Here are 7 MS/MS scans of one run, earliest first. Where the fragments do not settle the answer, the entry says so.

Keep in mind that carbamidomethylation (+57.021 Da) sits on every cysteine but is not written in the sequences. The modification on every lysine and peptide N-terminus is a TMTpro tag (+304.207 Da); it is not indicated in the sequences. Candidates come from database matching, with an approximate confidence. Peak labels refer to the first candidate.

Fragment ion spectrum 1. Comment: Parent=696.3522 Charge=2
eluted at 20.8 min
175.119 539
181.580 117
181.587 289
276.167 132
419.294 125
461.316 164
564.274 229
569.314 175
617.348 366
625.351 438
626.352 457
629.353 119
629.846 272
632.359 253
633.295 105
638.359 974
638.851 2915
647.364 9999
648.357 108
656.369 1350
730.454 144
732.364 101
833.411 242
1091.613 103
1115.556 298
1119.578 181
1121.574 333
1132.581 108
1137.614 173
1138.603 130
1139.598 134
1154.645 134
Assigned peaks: y(1) 175.119, y(2) 276.167, b(1) 461.316, y(5) 564.274, y(6)-H3PO4 633.295, prec-H3PO4(2+) 647.364, b(4)-H3PO4 730.454, y(7)-H3PO4 732.364, y(8)-H3PO4 833.411
Peptide: RTVS(+79.97)SNSTR - strong, 95%
Mods: phosphorylation on S4; Theoretical neutral mass: 1390.6890 Da; Intensity explained: 55%; Backbone bonds with an ion: 4 of 8; Observed mass: 1390.690 Da; Order not fixed by the main ion series: T2-S4, S5-S7

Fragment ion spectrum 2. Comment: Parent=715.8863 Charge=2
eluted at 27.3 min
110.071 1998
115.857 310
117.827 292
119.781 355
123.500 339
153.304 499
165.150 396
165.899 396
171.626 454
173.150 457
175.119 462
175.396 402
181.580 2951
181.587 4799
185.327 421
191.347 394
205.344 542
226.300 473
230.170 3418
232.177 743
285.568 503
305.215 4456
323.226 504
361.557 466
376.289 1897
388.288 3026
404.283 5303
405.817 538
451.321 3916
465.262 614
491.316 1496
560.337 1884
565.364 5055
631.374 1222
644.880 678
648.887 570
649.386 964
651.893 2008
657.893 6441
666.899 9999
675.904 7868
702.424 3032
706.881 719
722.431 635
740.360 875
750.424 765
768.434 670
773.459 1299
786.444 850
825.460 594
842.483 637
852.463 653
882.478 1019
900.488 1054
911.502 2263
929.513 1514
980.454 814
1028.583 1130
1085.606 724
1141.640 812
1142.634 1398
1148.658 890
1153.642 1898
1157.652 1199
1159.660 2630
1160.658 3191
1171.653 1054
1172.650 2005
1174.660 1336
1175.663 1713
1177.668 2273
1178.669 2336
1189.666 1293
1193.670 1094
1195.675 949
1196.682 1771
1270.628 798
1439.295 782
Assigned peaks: imm(H) 110.071, intact tag 305.215, a(1) 376.289, b(1) 404.283, y(1) 451.321, y(6)-H3PO4(2+) 465.262, b(2) 491.316, b(3)-H3PO4 560.337, y(2) 565.364, b(4)-H3PO4 631.374, prec-H3PO4(2+) 666.899, y(3) 702.424, prec-H2O(2+) 706.881, b(5)-H3PO4 768.434, y(4) 773.459, y(5)-H3PO4 842.483, b(6)-H3PO4 882.478, y(6)-H3PO4 929.513, b(6) 980.454
Peptide: VSS(+79.97)AHNK - very strong, 99%
Mods: phosphorylation on S3; Theoretical neutral mass: 1429.7576 Da; Intensity explained: 37%; Backbone bonds with an ion: 6 of 6; Observed mass: 1429.758 Da; Order not fixed by the main ion series: none

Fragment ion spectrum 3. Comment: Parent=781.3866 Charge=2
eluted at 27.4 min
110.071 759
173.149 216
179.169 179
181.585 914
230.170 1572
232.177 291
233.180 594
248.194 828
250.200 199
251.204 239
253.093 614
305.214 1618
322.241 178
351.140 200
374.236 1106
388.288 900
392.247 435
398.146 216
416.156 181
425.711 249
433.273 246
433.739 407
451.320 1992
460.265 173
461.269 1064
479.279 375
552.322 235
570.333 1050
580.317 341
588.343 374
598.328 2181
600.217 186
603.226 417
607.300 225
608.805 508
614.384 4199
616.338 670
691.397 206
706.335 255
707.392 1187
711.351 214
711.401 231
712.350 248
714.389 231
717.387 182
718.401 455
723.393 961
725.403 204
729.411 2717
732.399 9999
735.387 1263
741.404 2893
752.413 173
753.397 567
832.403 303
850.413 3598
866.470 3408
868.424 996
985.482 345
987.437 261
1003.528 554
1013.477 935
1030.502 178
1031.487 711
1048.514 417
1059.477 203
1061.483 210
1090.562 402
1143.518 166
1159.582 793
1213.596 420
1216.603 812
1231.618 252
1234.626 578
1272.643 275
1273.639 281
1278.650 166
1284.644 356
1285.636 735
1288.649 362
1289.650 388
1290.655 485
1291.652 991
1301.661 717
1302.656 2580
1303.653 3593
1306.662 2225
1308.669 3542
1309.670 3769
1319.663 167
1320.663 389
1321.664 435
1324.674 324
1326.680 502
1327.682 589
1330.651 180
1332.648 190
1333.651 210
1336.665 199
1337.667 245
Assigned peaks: imm(H) 110.071, intact tag 305.214, b(1) 392.247, internal HDY 416.156, b(5)-H3PO4(2+) 425.711, y(4)(2+) 433.739, y(1) 451.320, b(2)-H3PO4 461.269, b(3)-H3PO4 598.328, y(2) 614.384, y(3)-H2O 711.401, y(3) 729.411, prec-H3PO4(2+) 732.399, b(4)-H3PO4 735.387, b(5)-H3PO4 850.413, y(4) 866.470, y(5) 1003.528, b(6)-H3PO4 1013.477
Peptide: SS(+79.97)HHDYK - weak, 50%; alternatively S(+79.97)SHHDYK - weak, 45%
Observed mass: 1560.759 Da

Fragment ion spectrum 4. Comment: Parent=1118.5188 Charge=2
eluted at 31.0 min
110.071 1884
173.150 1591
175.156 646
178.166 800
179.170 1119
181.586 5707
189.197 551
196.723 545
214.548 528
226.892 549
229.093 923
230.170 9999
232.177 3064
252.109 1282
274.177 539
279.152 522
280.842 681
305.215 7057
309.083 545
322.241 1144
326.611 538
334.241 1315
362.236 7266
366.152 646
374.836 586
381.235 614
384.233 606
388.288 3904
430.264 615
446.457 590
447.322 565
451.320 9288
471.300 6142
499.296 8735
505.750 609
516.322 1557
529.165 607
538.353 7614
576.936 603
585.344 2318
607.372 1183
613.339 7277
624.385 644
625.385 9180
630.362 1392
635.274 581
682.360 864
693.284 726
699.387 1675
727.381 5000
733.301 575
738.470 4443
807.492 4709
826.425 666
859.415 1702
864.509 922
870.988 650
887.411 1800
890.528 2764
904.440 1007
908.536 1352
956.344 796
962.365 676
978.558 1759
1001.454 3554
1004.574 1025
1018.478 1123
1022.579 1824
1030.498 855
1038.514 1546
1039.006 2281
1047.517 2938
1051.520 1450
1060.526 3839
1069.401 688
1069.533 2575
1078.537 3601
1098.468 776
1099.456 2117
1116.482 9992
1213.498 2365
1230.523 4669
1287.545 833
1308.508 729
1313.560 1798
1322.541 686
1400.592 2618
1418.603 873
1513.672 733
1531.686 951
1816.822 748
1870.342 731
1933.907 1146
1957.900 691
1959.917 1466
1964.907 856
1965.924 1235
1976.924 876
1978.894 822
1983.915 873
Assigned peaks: imm(H) 110.071, internal NN 229.093, internal HN 252.109, intact tag 305.215, a(1) 334.241, b(1) 362.236, internal HNN 366.152, y(1) 451.320, a(2) 471.300, b(2) 499.296, y(2) 538.353, a(3) 585.344, y(3)-H2O 607.372, b(3) 613.339, y(3) 625.385, a(4) 699.387, b(4) 727.381, y(4) 738.470, y(5)-H3PO4 807.492, a(5) 859.415, b(5) 887.411, y(6)-H3PO4 908.536, b(6) 1001.454, y(7)-H3PO4 1022.579, prec-H3PO4(2+) 1069.533, b(7)-H2O 1098.468, b(7)-NH3 1099.456, b(7) 1116.482, b(8)-NH3 1213.498, b(8) 1230.523, b(9)-H2O 1313.560, b(10)-H3PO4 1400.592, b(11)-H3PO4 1513.672
Peptide: GHNNCNDNTS(+79.97)LSSK - strong, 95%
Mods: phosphorylation on S10; Theoretical neutral mass: 2235.0237 Da; Intensity explained: 59%; Backbone bonds with an ion: 12 of 13; Observed mass: 2235.023 Da; Order not fixed by the main ion series: T9-S10

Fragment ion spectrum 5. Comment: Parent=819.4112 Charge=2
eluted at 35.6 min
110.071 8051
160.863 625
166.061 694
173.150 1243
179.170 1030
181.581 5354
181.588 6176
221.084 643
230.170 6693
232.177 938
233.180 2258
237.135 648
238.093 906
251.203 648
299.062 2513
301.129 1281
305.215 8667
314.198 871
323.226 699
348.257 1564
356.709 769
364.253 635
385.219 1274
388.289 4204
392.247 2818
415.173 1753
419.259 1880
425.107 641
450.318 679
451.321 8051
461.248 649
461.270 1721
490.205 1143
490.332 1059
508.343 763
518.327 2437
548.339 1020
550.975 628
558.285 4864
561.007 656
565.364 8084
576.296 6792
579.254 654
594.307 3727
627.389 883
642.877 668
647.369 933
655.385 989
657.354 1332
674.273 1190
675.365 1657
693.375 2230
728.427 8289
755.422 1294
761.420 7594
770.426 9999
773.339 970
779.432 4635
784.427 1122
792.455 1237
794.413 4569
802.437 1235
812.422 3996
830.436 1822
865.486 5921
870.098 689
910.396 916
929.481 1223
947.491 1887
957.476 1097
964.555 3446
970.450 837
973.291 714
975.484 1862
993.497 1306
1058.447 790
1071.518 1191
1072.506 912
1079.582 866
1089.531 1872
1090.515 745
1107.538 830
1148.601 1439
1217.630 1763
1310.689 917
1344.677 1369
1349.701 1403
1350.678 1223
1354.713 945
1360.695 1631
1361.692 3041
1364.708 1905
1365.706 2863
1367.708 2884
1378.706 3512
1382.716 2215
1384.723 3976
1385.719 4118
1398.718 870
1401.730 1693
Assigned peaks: imm(H) 110.071, intact tag 305.215, a(1) 364.253, b(1) 392.247, internal HYN 415.173, y(1) 451.321, b(2)-H3PO4 461.270, y(2)-NH3 548.339, y(2) 565.364, b(3)-H3PO4 576.296, b(3) 674.273, b(4)-H3PO4 675.365, y(3) 728.427, prec-H3PO4(2+) 770.426, b(4) 773.339, b(5)-H3PO4 812.422, y(4) 865.486, b(5) 910.396, y(5) 964.555, b(6)-H3PO4 975.484, y(6) 1079.582, b(7)-H3PO4 1089.531, y(7)-H3PO4 1148.601
Peptide: SS(+79.97)DVHYNK - very strong, 99%
Mods: phosphorylation on S2; Theoretical neutral mass: 1636.8107 Da; Intensity explained: 39%; Backbone bonds with an ion: 7 of 7; Observed mass: 1636.808 Da; Order not fixed by the main ion series: none

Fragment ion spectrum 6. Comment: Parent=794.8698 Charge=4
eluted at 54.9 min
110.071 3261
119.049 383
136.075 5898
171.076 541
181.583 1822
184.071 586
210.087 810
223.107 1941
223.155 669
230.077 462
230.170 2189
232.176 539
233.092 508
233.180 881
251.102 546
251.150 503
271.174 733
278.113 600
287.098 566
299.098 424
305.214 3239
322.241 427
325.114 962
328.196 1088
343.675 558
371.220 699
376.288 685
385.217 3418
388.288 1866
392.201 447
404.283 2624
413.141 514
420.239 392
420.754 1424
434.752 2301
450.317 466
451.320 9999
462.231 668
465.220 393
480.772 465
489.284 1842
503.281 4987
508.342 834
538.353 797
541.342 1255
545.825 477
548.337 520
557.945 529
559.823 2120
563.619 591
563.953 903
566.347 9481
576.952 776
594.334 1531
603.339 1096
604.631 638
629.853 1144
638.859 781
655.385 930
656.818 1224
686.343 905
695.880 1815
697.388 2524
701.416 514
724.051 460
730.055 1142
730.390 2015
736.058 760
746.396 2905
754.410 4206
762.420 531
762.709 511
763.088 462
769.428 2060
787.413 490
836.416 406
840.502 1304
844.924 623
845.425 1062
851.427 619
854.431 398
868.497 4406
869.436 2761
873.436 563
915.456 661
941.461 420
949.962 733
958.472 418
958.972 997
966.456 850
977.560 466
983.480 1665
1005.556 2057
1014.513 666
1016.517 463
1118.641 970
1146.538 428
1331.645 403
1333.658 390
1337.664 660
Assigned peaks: imm(H) 110.071, imm(Y) 136.075, internal SY-CO 223.107, internal HI-CO 223.155, internal ND 230.077, internal SY-H2O 233.092, internal SY 251.102, internal HI 251.150, b(2)(2+) 271.174, internal YN 278.113, internal NDG 287.098, intact tag 305.214, b(3)(2+) 328.196, a(1) 376.288, b(4)(2+) 385.217, b(1) 404.283, b(5)(2+) 434.752, y(1) 451.320, internal HNNV 465.220, b(6)(2+) 503.281, b(2) 541.342, y(2)-H2O 548.337, b(7)(2+) 559.823, y(2) 566.347, b(8)-H2O(2+) 594.334, b(8)(2+) 603.339, b(9)-H2O(2+) 629.853, b(9)(2+) 638.859, b(3) 655.385, b(10)(2+) 695.880, y(3) 697.388, b(11)-H3PO4(2+) 730.390, y(4) 754.410, b(4) 769.428, b(12)-H3PO4(2+) 787.413, a(5) 840.502, b(13)-H3PO4(2+) 844.924, b(13)-H3PO4(2+)+i 845.425, y(5)-NH3 851.427, b(5) 868.497, b(14)-H3PO4(2+) 873.436, a(6) 977.560, b(6) 1005.556, b(7) 1118.641
Peptide: VHNNVHISANS(+79.97)NDGTSYNNGMDK - strong, 90%; alternatively VHNNVHIS(+79.97)ANSNDGTSYNNGMDK - very weak, 5%
Mods: phosphorylation on S11; Theoretical neutral mass: 3175.4639 Da; Intensity explained: 66%; Backbone bonds with an ion: 14 of 22; Observed mass: 3175.450 Da; Order not fixed by the main ion series: S11-N19

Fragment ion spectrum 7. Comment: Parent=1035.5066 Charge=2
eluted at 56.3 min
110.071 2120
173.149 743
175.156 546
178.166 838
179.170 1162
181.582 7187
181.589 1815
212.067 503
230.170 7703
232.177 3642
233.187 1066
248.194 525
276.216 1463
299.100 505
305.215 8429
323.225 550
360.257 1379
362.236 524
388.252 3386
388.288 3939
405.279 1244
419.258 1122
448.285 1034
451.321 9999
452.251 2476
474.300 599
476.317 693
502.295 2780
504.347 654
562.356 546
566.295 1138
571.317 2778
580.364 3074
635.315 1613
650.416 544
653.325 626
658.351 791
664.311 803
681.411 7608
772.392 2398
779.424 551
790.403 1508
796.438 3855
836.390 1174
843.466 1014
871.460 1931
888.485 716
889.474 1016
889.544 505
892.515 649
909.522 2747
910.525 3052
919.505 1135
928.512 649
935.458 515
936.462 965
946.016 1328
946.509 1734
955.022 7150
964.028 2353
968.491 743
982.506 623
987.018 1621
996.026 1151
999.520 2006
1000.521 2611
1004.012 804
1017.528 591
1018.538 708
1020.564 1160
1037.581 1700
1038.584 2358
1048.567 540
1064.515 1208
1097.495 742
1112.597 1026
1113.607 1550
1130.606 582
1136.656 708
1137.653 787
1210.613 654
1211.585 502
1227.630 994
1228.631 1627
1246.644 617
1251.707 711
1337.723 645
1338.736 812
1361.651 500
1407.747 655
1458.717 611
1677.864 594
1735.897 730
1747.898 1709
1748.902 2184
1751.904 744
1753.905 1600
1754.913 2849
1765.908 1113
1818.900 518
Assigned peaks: intact tag 305.215, y(1) 451.321, b(1) 452.251, b(2)-CH4SO 502.295, y(2)-H2O 562.356, b(2) 566.295, y(2) 580.364, b(3)-H3PO4 635.315, y(3) 681.411, y(4) 796.438, b(5)-H3PO4 836.390, y(5) 909.522, y(5)+i 910.525, b(6)-H3PO4 935.458, y(6)-NH3 1020.564, y(6) 1037.581, b(7)-CH4SO 1097.495, y(7) 1136.656, y(7)+i 1137.653, y(9) 1337.723, y(9)+i 1338.736
Peptide: M(+15.99)NS(+79.97)SNVQIDTEK - moderate, 70%; alternatively M(+15.99)NSS(+79.97)NVQIDTEK - very weak, 25%
Observed mass: 2068.999 Da

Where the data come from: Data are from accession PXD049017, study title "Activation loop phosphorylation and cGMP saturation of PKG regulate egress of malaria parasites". The sample analysed here came from Plasmodium falciparum 3D7. Sample conditions: strain: 3D7; material: schizonts; treatment: compound 2 for 2 h then washout for 15 min; extract: phosphopeptides (SMOAC TiO2 and Fe-NTA), high pH reversed-phase fraction; tmt mix: PKG-GFP control, pkg T695A and pkg T695E lines (rapamycin treated), 3 biological x 2 technical replicates; fraction: 4. The protein sample was treated with trypsin for digestion. Recorded with HCD fragmentation (instrument: Orbitrap Eclipse).